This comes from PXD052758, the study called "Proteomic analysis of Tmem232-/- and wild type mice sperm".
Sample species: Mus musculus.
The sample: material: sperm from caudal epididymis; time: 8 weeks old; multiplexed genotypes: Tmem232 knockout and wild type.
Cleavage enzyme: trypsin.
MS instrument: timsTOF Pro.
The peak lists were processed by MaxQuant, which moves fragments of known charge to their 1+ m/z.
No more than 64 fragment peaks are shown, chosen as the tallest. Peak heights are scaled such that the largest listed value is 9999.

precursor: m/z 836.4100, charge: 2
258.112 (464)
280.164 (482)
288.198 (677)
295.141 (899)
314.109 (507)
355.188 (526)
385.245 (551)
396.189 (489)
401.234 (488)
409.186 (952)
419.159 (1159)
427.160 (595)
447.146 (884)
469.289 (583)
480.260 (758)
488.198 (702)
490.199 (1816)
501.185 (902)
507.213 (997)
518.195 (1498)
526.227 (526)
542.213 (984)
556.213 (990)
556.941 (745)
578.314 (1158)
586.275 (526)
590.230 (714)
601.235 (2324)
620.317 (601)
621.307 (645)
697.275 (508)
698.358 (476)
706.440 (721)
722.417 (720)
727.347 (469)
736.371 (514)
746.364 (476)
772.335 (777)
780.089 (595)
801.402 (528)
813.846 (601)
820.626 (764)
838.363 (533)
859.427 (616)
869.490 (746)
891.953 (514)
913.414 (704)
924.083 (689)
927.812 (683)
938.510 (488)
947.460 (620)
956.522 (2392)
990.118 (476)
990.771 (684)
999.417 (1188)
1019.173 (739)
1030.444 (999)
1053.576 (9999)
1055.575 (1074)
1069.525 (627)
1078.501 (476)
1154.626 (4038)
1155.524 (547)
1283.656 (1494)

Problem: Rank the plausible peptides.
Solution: EAGMETPSFYSALLR
Match probability: 0.99

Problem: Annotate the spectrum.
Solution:
258.11	b3
288.20	y2
385.25	internal-SALL
419.16	internal-GMET
490.20	a5
518.20	b5
601.24	b6-H2O
722.42	y6
727.35	y13-H2O++
736.37	y13++
869.49	y7
938.51	y8-H2O
956.52	y8
1053.58	y9
1154.63	y10
1283.66	y11

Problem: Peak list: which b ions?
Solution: b3 and b5.

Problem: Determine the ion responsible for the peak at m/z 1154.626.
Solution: The signal at m/z 1154.626 corresponds to y10, namely the last 10 residues (TPSFYSALLR), charge 1+.

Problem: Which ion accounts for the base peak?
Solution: The peak at m/z 1053.576 is assigned to y9, which represents the last 9 residues (PSFYSALLR), charge 1+.